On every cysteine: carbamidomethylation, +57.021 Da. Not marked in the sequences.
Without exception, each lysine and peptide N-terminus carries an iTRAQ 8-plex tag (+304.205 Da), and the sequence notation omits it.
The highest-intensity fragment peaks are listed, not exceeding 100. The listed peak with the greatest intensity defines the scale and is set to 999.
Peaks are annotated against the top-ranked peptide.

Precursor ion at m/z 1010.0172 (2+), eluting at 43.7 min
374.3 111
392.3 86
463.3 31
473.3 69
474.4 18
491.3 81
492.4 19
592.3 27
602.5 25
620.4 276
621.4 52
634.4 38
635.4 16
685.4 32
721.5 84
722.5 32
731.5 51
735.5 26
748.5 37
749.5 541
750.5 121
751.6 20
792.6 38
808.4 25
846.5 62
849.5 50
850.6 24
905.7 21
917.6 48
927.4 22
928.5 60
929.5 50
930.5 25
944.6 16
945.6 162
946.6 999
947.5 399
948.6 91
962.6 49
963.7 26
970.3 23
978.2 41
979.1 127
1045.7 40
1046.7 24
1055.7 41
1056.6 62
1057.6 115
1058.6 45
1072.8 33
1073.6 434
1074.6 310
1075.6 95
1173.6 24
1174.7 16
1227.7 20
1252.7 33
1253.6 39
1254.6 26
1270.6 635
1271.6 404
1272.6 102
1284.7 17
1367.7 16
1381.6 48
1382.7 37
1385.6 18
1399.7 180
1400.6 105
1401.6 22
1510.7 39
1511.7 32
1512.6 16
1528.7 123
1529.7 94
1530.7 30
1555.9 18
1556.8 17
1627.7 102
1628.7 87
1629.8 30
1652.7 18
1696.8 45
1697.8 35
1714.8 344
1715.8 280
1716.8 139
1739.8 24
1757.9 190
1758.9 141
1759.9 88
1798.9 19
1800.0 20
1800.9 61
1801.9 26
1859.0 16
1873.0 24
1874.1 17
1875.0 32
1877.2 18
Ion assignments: 634.4 (y6); 735.5 (y7); 792.6 (y8); 849.5 (y9); 946.6 (y10); 1173.6 (y12); 1270.6 (y13); 1399.7 (y14); 1528.7 (y15); 1627.7 (y16); 392.3 (b1); 491.3 (b2); 620.4 (b3); 749.5 (b4); 846.5 (b5); 945.6 (b6); 1073.6 (b7); 1227.7 (b9); 1284.7 (b10); 1555.9 (b13); 1757.9 (b15); 1057.6 (y11-NH3); 1252.7 (y13-H2O); 1253.6 (y13-NH3); 1381.6 (y14-H2O); 1510.7 (y15-H2O); 473.3 (b2-H2O); 602.5 (b3-H2O); 731.5 (b4-H2O); 927.4 (b6-H2O); 1055.7 (b7-H2O); 1367.7 (b11-H2O); 1739.8 (b15-H2O); 463.3 (a2); 592.3 (a3); 721.5 (a4); 917.6 (a6); 1045.7 (a7); 474.4 (b2-H2O 13C); 492.4 (b2 13C); 621.4 (b3 13C); 635.4 (y6 13C); 750.5 (b4 13C); 850.6 (y9 13C); 947.5 (y10 13C); 1058.6 (y11-NH3 13C); 1174.7 (y12 13C); 1254.6 (y13-NH3 13C); 1271.6 (y13 13C); 1400.6 (y14 13C); 1529.7 (y15 13C); 1556.8 (b13 13C); 1628.7 (y16 13C); 1758.9 (b15 13C)
Best candidate: SVEEPVQPGGTGLSDSR (prob. 99%)
Elemental formula: C77[13C]7H139N24[15N]O32 | Theoretical neutral mass: 2018.0223 Da | Cleavages seen: 13 of 16 | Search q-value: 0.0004 | Protein: Kinesin light chain (Klc2, A0A8I5Y868) | Position in protein: 659-675 | Neutral mass: 2018.020 Da | Order not shown by the fragments: G12-L13, S14-D15, S16-R17

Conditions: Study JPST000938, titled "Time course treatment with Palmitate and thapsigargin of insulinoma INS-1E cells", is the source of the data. Material from Rattus rattus was analysed. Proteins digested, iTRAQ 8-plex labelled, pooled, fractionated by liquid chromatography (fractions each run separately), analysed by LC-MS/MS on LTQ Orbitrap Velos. Conditions of this sample: material: INS-1E insulinoma cells; strain: INS-1E. The digest was prepared with trypsin. Data were collected with CID fragmentation on LTQ Orbitrap Velos. Fragments were measured at unit resolution, so match them within 0.5 m/z.